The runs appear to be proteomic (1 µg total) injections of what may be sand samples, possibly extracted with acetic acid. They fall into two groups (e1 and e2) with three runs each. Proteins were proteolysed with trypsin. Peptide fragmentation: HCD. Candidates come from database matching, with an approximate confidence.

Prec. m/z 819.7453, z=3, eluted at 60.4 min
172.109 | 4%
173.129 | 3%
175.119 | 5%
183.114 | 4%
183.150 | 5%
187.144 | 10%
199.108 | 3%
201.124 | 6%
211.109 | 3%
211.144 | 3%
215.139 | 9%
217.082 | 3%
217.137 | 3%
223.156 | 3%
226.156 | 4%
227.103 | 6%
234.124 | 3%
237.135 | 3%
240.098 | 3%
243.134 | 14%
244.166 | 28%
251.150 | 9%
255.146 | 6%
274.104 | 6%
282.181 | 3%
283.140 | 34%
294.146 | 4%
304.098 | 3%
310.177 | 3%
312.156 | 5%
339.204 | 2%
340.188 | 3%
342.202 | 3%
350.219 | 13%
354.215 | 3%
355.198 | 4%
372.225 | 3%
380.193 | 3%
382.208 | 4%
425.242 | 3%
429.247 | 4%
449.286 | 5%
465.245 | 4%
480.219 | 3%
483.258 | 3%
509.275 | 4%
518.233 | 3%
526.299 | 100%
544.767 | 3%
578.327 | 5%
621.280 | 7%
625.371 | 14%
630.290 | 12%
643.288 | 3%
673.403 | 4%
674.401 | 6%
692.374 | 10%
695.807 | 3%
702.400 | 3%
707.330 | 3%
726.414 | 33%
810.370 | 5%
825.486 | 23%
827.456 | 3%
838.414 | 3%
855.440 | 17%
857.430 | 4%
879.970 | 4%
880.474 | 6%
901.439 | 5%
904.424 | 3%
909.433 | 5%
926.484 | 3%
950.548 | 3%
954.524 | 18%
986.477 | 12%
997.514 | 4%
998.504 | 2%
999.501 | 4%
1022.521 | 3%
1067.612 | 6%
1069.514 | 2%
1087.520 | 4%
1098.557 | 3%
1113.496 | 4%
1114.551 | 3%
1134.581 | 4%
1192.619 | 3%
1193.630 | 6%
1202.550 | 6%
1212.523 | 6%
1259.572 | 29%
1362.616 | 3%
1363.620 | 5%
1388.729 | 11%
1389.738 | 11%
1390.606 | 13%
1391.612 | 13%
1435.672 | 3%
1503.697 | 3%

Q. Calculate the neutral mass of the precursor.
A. 2456.214 Da. Working: subtract the proton mass 1.00728 from the m/z, then multiply by 3.

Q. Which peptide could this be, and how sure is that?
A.
1. LVHVENYMTDGMLEVTVPGQPK (98%)

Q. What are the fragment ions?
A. 526.30: y5 | 283.14: int PGQ | 726.41: y7 | 1259.57: b11 | 244.17: y2 | 825.49: y8 | 954.52: y9 | 855.44: b7 | 625.37: y6 | 243.13: int LE | 350.22: b3 | 1391.61: b12 iso1 | 1390.61: b12 | 986.48: b8 | 630.29: b11^2 | 692.37: b6 | 215.14: int LE-CO | 621.28: b11-H2O^2 | 1067.61: y10 | 274.10: int TDG | 201.12: int VT | 1202.55: b10 | 578.33: b5 | 449.29: b4 | 355.20: y3-NH3 | 183.11: int VT-H2O | 429.25: y4 | 226.16: y2-H2O | 382.21: int VPGQ | 1087.52: b9 | 509.28: y5-NH3 | 465.25: int VHVE | 304.10: int DGM | 695.81: b12^2 | 217.08: int TD | 354.22: y3-H2O | 838.41: b7-NH3 | 1503.70: b13 | 342.20: int LEV | 480.22: int HVEN | 173.13: int VT-CO | 237.14: int VH | 1362.62: a12 | 372.23: y3 | 380.19: int PGQP | 1069.51: b9-H2O

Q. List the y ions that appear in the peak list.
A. y2, y3, y4, y5, y6, y7, y8, y9 and y10.

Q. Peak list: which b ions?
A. b3, b4, b5, b6, b7, b8, b9, b10, b11, b12 and b13.